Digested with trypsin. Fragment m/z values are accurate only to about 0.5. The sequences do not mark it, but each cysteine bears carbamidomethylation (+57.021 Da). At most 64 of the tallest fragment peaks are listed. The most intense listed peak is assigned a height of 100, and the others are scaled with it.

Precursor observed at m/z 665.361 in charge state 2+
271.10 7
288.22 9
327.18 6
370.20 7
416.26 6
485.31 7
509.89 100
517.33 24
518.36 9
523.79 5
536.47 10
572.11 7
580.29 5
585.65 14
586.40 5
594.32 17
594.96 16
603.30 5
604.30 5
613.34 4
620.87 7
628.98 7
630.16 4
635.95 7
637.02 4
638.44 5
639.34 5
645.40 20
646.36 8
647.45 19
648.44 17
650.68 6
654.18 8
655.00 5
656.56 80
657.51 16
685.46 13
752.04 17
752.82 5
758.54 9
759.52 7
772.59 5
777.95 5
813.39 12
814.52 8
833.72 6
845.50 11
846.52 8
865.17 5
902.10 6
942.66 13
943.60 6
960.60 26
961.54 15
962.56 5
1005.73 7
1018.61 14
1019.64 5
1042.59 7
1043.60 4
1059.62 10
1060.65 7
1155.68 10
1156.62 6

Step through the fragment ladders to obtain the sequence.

The precursor has m/z 665.361 and charge 2+, which gives a neutral mass of 1328.707 Da.

y ladder from the C-terminus, baseline water + proton = 19.018:
y2 288.22: +269.20 = tentatively L/I + R, order unknown
y3 416.26: +128.04 = K/Q
y4 517.33: +101.07 = T
y5 645.40: +128.07 = K/Q
y6 758.54: +113.14 = L/I
y7 845.50: +86.96 = S
y8 960.60: +115.10 = D
y9 1059.62: +99.02 = V
Spacing between the final y ion and MH+: 270.09 = tentatively N + R, order unknown

Series: b; read from: N-terminus; start: a proton (1.007):
b ion 271.10: +270.09 = tentatively N + R, order unknown
b ion 370.20: +99.10 = V
b ion 485.31: +115.11 = D
b ion 685.46: +200.15 = tentatively A + E, or L/I + S, or T + V, order unknown
b ion 813.39: +127.93 = K/Q
b ion 1155.68: +342.29 = tentatively R + W, order unknown
Delta mass, final b ion to full peptide (MH+ minus water): 156.02 = R

b 1155.68 plus y 288.22 differs from the neutral mass plus two protons by 113.18 = L/I

So far the sequence reads [270.09]VDSL(K/Q)T(K/Q)LR, with masses in place of the unread parts. Mass does not tell L from I, so L stands for either.

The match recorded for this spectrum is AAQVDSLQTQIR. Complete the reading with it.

270.09 Da is AAQ, whose residues add up to 270.133.
The peptide's calculated mass is 1328.705 Da.

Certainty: confident
Annotation: y2 +IR (288.22), y3 +Q (416.26), y4 +T (517.33), y5 +Q (645.40), y6 +L (758.54), y7 +S (845.50), y8 +D (960.60), y9 +V (1059.62), y10++ +Q (594.32), b3 +AAQ (271.10), b4 +V (370.20), b5 +D (485.31), b7 +SL (685.46), b8 +Q (813.39), b11 +TQI (1155.68), precursor-H2O++ (656.56), y4 isotope (518.36), y5 isotope (646.36), b8 isotope (814.52), y7 isotope (846.52), y8 isotope (961.54), y9 isotope (1060.65), b11 isotope (1156.62)